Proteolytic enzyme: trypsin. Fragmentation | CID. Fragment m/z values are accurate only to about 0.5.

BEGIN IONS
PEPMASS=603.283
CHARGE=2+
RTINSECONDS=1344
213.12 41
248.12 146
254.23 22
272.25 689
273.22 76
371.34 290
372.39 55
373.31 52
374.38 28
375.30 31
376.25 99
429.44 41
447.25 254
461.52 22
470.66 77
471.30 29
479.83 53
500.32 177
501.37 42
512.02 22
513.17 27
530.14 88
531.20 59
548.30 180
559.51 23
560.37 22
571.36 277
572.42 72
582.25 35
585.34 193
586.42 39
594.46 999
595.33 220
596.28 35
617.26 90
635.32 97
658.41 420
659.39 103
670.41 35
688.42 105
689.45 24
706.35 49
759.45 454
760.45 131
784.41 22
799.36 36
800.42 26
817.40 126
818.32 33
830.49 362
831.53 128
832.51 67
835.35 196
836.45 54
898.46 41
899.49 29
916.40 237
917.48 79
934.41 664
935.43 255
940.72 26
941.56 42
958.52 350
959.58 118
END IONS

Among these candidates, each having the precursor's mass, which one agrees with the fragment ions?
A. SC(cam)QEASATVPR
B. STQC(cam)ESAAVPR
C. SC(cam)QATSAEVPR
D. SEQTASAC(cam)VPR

C = SC(cam)QATSAEVPR. b and y ion matches: 10 for A, 6 for B, 18 for C and 8 for D.

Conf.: 0.99
Labelled peaks:
- 594.46: prec-H2O(2+)
- 272.25: y2
- 934.41: b9
- 759.45: y7
- 658.41: y6
- 830.49: y8
- 958.52: y9
- 371.34: y3
- 571.36: y5
- 935.43: b9 isotope
- 447.25: b4
- 916.40: b9-H2O
- 835.35: b8
- 548.30: b5
- 500.32: y4
- 248.12: b2
- 760.45: y7 isotope
- 831.53: y8 isotope
- 817.40: b8-H2O
- 959.58: y9 isotope
- 659.39: y6 isotope
- 376.25: b3
- 635.32: b6
- 617.26: b6-H2O
- 572.42: y5 isotope
- 372.39: y3 isotope
- 836.45: b8 isotope
- 479.83: y9(2+)
- 706.35: b7
- 501.37: y4 isotope
- 941.56: y9-NH3
- 254.23: y2-H2O